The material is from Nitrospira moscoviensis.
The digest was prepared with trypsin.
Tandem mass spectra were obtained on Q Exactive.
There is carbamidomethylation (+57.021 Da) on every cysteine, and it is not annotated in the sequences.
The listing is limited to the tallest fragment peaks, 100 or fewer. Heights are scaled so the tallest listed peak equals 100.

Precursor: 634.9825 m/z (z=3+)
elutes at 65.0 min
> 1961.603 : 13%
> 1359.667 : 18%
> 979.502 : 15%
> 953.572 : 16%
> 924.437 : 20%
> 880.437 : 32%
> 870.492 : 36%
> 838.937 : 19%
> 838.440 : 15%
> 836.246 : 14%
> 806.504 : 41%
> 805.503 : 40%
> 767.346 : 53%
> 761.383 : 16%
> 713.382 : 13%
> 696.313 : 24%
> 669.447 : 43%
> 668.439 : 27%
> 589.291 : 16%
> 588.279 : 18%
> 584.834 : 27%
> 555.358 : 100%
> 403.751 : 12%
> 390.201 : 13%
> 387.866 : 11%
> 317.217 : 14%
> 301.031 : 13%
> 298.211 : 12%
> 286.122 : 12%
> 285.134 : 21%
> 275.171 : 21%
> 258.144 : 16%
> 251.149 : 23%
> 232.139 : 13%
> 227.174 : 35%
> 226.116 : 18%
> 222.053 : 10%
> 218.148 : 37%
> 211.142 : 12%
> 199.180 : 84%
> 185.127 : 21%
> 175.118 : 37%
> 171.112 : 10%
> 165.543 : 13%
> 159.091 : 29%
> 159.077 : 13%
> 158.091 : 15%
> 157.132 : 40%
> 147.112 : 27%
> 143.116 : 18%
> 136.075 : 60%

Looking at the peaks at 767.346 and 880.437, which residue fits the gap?
Peak-to-peak difference 113.091; matches leucine or isoleucine (L/I), residue mass 113.084.

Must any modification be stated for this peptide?
The answer is no.

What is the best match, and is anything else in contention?
HGLAMADAIVYATAQDQK
Posterior probability: 98%

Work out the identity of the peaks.
136.075 (immonium Y) | 147.112 (y1) | 258.144 (y2-NH3) | 275.171 (y2) | 390.201 (y3) | 589.291 (y5) | 696.313 (b7) | 761.383 (y7) | 767.346 (b8) | 880.437 (b9) | 924.437 (y8) | 979.502 (b10)

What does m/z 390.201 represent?
Identity of m/z 390.201: y3 - the last 3 residues (DQK), charge 1+.

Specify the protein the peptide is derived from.
Ribonuclease VapC (vapC, A0A0K2GIA7), residues 86 to 103.

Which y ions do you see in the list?
y1, y2, y3, y5, y7 and y8.

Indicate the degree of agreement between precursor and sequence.
The calculated m/z comes out at 634.9841, for an error of -2.6 ppm.